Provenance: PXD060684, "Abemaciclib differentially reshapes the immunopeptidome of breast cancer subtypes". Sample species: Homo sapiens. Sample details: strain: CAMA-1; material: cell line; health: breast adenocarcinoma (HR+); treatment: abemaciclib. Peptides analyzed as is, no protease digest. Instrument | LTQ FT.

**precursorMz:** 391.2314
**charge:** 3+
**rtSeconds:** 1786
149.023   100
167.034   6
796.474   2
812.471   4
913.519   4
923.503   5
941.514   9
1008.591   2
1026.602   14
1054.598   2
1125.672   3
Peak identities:
- 812.471: b6+
- 913.519: a7+
- 923.503: b7-H2O+
- 941.514: b7+
- 1026.602: a8+
- 1054.598: b8+
Best candidate: EERRIKEIV (90%)
Molecular formula: C50H90N16O16 | Precursor mass error: +0.3 ppm | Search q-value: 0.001 | Measured neutral mass: 1170.672 Da | Order not shown by the fragments: E1-K6